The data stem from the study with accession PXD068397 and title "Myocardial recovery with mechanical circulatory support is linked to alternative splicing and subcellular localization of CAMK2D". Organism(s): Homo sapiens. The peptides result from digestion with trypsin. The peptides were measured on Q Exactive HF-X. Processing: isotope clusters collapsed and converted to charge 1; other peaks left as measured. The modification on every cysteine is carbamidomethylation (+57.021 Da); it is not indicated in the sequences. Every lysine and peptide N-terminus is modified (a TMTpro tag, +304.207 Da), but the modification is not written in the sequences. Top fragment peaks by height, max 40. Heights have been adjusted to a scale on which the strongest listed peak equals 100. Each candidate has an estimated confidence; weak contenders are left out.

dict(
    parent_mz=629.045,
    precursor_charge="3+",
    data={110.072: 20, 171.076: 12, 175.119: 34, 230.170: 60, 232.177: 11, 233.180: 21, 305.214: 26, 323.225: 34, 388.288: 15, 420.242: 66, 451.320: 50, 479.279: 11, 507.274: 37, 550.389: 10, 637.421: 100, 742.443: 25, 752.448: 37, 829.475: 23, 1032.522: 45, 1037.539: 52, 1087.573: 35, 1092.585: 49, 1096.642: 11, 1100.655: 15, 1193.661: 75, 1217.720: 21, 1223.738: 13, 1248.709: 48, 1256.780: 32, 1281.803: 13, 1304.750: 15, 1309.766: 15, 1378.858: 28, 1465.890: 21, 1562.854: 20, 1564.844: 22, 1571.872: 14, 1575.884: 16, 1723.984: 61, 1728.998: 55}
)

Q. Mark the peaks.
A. 305.214 tag ion; 420.242 b1+; 451.320 y1+; 479.279 a2+; 507.274 b2+; 550.389 y2+; 637.421 y3+; 742.443 int(PPKN[+0.9840]); 752.448 y4+; 829.475 int(PPKN[+0.9840]S); 1248.709 b6+; 1281.803 y6+; 1378.858 y7+; 1465.890 y8+

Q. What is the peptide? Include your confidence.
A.
1. DSPPKN[+0.9840]SVK [very strong]

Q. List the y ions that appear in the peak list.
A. y1, y2, y3, y4, y6, y7 and y8.

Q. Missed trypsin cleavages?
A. Missed after K5; count 1.

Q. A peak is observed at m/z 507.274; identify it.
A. Peak m/z 507.274 -> b2+: the first 2 residues (DS), charge 1+.

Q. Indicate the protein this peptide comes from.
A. MICOS complex subunit MIC26 (APOO, Q9BUR5), residues 28 to 36.